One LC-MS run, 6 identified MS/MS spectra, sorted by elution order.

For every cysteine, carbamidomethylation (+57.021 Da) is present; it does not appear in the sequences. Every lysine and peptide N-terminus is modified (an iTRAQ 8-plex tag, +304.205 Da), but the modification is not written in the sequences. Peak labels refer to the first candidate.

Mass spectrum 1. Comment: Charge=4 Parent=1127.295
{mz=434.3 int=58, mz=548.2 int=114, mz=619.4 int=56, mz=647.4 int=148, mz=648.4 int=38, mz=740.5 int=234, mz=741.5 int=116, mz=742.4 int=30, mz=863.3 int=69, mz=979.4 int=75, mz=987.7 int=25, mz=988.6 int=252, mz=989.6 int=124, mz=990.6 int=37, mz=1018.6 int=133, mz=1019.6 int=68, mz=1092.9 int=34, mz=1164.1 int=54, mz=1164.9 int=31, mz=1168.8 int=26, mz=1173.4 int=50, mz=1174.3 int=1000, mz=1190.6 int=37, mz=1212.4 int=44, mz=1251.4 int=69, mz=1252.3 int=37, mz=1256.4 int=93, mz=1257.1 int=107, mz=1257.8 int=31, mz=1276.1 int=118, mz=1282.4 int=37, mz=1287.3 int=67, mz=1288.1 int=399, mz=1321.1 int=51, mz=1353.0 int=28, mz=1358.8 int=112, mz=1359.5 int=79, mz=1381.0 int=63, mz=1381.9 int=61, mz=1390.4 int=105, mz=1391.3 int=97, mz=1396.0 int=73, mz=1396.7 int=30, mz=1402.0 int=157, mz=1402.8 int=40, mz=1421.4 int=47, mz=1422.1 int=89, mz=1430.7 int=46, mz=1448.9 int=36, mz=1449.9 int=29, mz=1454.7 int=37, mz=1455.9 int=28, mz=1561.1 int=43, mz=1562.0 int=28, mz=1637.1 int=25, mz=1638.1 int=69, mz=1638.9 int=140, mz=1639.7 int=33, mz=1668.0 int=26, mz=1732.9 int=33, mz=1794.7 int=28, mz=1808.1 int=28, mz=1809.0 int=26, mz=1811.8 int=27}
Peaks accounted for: b(1) = 434.3, b(2) = 548.2, a(3) = 619.4, b(3) = 647.4, b(3) M+1 = 648.4, y(6) = 740.5, y(6) M+1 = 741.5, b(6) = 988.6, b(6) M+1 = 989.6, y(8) = 1018.6, y(8) M+1 = 1019.6, y(10) = 1190.6, b(30)^3 = 1256.4, y(23)^2 = 1381.0
Plausible peptides: {"ENVPEDSRPPTGYPLPPQIFNESQYRGDYDAFFEAR": 0.90}
Cleavages seen: 8 of 35

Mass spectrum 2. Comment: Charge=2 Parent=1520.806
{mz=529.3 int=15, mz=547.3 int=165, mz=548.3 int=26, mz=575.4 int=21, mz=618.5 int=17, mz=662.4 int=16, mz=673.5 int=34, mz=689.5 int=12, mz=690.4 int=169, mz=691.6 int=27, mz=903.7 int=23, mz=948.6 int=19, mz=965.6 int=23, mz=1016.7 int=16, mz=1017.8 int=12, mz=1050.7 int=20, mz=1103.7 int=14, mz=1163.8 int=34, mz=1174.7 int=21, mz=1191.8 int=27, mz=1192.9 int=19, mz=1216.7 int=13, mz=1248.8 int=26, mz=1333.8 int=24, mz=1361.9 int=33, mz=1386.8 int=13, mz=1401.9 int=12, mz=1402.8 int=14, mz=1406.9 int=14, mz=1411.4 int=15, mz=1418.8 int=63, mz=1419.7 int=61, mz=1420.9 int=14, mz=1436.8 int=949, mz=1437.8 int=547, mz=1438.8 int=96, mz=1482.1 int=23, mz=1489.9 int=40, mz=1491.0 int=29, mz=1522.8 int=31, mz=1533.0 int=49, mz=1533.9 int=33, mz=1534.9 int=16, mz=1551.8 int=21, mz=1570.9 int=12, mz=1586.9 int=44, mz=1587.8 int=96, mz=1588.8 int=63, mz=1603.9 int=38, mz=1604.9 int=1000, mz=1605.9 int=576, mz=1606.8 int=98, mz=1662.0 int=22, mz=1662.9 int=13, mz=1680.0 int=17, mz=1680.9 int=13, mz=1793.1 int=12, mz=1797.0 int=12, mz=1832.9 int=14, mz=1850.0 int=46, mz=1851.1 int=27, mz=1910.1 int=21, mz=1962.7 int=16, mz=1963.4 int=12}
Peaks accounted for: y(5) = 547.3, y(5) M+1 = 548.3, b(2) = 575.4, b(3)-NH3 = 673.5, b(3) = 690.4, b(3) M+1 = 691.6, y(8) = 903.7, b(5) = 965.6, a(6) = 1050.7, a(7) = 1163.8, b(7)-NH3 = 1174.7, b(7) = 1191.8, b(7) M+1 = 1192.9, y(11) = 1216.7, b(8) = 1248.8, a(9) = 1333.8, b(9) = 1361.9, y(13)-H2O = 1418.8, y(13) = 1436.8, y(13) M+1 = 1437.8, b(10) = 1489.9, b(10) M+1 = 1491.0, y(14) = 1551.8, b(11)-H2O = 1586.9, b(11)-NH3 = 1587.8, b(11)-NH3 M+1 = 1588.8, b(11) = 1604.9, b(11) M+1 = 1605.9, b(12) = 1662.0, y(17) = 1850.0, y(17) M+1 = 1851.1, a(14) = 1910.1
Plausible peptides: {"RNDFQLIGIQDGYLSLLQDSGEVR": 0.99}
Cleavages seen: 12 of 23

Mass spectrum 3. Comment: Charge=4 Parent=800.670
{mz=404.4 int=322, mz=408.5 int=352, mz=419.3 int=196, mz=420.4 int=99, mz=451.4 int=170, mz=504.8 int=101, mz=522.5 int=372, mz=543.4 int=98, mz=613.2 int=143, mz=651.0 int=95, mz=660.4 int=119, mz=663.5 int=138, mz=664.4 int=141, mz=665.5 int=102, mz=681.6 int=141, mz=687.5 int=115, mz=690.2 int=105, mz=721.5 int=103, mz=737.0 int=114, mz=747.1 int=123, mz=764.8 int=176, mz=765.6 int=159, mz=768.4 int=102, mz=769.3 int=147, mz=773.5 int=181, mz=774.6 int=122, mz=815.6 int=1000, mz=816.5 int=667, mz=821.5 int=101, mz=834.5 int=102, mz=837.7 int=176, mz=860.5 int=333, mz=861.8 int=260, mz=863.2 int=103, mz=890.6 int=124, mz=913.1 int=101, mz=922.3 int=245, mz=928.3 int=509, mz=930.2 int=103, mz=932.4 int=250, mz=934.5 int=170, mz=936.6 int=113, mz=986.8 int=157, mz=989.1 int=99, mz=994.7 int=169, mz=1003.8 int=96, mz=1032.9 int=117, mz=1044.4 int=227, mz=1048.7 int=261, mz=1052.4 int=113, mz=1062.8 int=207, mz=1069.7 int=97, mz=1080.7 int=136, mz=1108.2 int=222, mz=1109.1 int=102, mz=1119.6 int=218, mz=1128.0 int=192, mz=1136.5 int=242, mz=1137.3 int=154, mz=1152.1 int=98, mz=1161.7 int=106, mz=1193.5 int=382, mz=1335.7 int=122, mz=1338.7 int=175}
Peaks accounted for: b(1) = 404.4, y(7)^2 = 408.5, y(3) = 419.3, b(3) = 664.4, y(7) = 815.6, y(7) M+1 = 816.5, b(5) = 860.5, y(8) = 928.3, y(16)^2 = 932.4, y(17)^2 = 989.1, y(18)^2 = 1032.9, b(16)^2 = 1108.2, b(7) or b(17)^2 = 1136.5, b(18)^2 = 1193.5
Plausible peptides: {"VPYPVFESNPEFLYVEGLPEGIPFR": 0.90}
Cleavages seen: 10 of 24
Protein match: General transcription factor II-I (Gtf2i, Q5U2Y1)

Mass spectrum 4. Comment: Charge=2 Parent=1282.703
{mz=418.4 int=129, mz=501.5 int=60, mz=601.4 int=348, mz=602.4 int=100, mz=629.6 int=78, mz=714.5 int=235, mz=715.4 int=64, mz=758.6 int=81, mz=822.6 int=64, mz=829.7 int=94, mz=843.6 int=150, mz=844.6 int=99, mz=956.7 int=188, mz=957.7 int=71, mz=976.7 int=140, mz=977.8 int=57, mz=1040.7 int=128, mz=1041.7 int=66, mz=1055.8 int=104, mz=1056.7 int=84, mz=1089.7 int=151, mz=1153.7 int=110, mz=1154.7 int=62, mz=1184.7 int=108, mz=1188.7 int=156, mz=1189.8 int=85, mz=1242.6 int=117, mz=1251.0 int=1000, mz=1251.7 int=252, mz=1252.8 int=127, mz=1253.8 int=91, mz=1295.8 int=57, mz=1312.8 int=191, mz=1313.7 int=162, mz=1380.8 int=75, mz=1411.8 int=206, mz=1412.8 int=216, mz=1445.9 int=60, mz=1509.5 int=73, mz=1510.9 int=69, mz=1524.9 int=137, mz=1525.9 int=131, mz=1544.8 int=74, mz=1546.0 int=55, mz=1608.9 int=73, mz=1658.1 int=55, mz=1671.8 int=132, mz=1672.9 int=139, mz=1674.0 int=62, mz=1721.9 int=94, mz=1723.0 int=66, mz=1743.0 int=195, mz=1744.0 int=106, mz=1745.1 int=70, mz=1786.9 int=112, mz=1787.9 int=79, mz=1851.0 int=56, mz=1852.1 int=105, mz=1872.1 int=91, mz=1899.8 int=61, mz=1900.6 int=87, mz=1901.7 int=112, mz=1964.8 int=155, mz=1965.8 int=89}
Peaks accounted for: b(1) = 418.4, y(5) = 601.4, y(5) M+1 = 602.4, y(6) = 714.5, y(6) M+1 = 715.4, b(4) = 822.6, y(7) = 843.6, y(7) M+1 = 844.6, y(8) = 956.7, y(8) M+1 = 957.7, b(6) = 1040.7, b(6) M+1 = 1041.7, y(9) = 1055.8, y(9) M+1 = 1056.7, b(7) = 1153.7, b(7) M+1 = 1154.7, y(10) = 1184.7, b(8) = 1252.8, b(8) M+1 = 1253.8, y(11)-NH3 = 1295.8, y(11) = 1312.8, y(11) M+1 = 1313.7, b(9) = 1380.8, y(12) = 1411.8, y(12) M+1 = 1412.8, y(13) = 1524.9, y(13) M+1 = 1525.9, b(11) = 1608.9, b(12) = 1721.9, b(12) M+1 = 1723.0, y(15) = 1743.0, y(15) M+1 = 1744.0, b(13) = 1851.0, y(16) = 1872.1
Plausible peptides: {"IM(ox)QEAFLVQEVIELPVTER": 0.99}
Cleavages seen: 12 of 18
Protein match: Potential RabGAP (Tbc1d10a, Q566D9)

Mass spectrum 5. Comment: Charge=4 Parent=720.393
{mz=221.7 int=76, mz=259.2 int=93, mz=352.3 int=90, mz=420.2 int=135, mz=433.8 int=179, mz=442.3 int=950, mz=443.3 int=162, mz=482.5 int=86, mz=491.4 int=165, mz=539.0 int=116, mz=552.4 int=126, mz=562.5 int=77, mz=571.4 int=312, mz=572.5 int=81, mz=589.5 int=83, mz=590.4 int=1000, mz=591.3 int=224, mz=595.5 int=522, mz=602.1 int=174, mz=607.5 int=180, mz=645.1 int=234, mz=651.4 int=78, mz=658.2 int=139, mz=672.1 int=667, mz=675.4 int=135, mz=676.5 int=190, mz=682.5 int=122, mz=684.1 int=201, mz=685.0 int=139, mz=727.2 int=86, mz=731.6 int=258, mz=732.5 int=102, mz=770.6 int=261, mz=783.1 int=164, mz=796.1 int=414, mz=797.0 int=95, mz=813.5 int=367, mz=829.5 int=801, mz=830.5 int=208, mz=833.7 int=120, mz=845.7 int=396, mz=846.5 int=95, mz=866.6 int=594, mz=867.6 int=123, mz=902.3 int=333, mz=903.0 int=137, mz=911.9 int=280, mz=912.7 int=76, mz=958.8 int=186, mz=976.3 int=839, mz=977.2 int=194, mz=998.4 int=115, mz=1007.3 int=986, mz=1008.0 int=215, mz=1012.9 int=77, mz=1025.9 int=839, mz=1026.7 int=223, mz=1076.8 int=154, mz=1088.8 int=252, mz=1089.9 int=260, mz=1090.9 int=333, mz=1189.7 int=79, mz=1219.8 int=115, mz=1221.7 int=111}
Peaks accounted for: y(4)^2 = 221.7, b(1) = 420.2, y(4) = 442.3, y(4) M+1 = 443.3, b(2) = 491.4, b(7)^2 = 539.0, a(3) = 562.5, y(5) = 571.4, y(5) M+1 = 572.5, b(3) = 590.4, b(3) M+1 = 591.3, b(8)^2 = 595.5, y(10)^2 = 607.5, y(11)^2 = 658.2, y(17)^3 = 672.1, y(12)^2 = 731.6, b(11)^2 = 783.1, y(13)^2 = 796.1, y(7) = 829.5, y(7) M+1 = 830.5, b(12)^2 = 833.7, y(14)^2 = 845.7, b(5) = 866.6, b(5) M+1 = 867.6, y(15)^2 = 902.3, b(13)^2 = 911.9, y(16)^2 = 958.8, b(14)^2 = 976.3, y(17)^2 = 1007.3, b(15)^2 = 1025.9, b(7) = 1076.8, y(18)^2 = 1088.8, b(8) = 1189.7
Plausible peptides: {"DAVIYPILVEFTREVEEEPGLR": 0.99}
Cleavages seen: 17 of 21
Protein match: Hypoxia up-regulated protein 1 (Hyou1, Q63617)

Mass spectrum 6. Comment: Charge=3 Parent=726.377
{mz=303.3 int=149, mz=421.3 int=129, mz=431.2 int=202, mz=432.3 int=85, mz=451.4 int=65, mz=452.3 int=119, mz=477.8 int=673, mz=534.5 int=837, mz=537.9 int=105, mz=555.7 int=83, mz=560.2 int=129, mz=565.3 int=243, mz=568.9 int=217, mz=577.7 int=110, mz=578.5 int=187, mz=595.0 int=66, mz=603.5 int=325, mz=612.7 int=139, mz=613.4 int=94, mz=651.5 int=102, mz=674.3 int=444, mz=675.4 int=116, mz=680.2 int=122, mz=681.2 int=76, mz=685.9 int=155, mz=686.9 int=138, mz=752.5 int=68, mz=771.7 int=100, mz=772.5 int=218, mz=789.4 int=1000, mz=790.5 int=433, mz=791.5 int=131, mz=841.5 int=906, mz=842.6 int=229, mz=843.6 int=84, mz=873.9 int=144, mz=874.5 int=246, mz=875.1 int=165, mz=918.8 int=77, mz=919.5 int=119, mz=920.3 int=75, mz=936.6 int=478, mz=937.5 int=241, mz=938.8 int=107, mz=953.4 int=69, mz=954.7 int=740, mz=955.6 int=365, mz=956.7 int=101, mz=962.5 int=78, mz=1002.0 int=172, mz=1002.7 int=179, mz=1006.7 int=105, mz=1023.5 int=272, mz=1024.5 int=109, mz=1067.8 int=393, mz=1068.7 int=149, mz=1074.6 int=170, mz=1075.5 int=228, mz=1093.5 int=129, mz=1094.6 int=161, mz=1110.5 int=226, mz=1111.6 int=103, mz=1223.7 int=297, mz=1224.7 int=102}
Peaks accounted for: y(2) = 303.3, y(3) = 431.2, b(1) = 452.3, b(5)^2 = 477.8, b(6)^2 = 534.5, y(9)^2 = 555.7, y(4) = 560.2, b(2) = 565.3, b(7)-H2O^2 = 568.9, y(10)-H2O^2 = 603.5, y(10)^2 or b(8)-H2O^2 = 612.7, y(5) = 674.3, y(5) M+1 = 675.4, b(9)-H2O^2 = 685.9, b(10)^2 = 752.5, y(6) = 789.4, y(6) M+1 = 790.5, b(4) = 841.5, b(4) M+1 = 842.6, y(7) = 936.6, y(7) M+1 = 937.5, b(5) = 954.7, b(5) M+1 = 955.6, b(14)^2 = 1002.0, y(8) = 1023.5, y(8) M+1 = 1024.5, b(6) = 1067.8, b(6) M+1 = 1068.7, y(9) = 1110.5, y(9) M+1 = 1111.6, y(10) = 1223.7, y(10) M+1 = 1224.7
Plausible peptides: {"FLFEILSSFDNEQQR": 0.99}
Cleavages seen: 13 of 14
Protein match: E3 ubiquitin-protein ligase TRIP12 (Trip12, F1LP64)

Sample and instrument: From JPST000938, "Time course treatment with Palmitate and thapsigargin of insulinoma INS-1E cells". The sample under study is from Rattus rattus. Experimental condition: material: INS-1E insulinoma cells; strain: INS-1E. enzyme=trypsin. Spectra from LTQ Orbitrap Velos, fragmentation method CID. The fragment scans are low resolution (about ±0.5 m/z).